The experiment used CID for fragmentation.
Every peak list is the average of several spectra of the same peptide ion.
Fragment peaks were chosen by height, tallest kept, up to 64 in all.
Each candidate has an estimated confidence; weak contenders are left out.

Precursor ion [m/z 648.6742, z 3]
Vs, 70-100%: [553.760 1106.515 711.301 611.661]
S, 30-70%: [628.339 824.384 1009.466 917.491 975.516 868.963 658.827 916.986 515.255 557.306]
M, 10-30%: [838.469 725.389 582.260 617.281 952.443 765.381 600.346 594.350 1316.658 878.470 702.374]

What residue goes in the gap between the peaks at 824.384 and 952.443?
The observed gap, 128.059, agrees with the residue mass of glutamine (Q), 128.059.

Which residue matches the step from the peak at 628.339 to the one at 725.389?
For a gap of 97.050, the match is proline (P), with residue mass 97.053.

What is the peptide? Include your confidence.
1) LMIAGAAPLPGQIEEFMR, probability 99%

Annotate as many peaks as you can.
y4+ (582.260); y5+ (711.301); y6+ (824.384); y7+ (952.443); y8+ (1009.466); y9+ (1106.515); y9++ (553.760); y11+ (1316.658); y11++ (658.827); b6+ (557.306); b7+ (628.339); b8+ (725.389); b9+ (838.469); a7+ (600.346)

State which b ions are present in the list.
b6, b7, b8 and b9.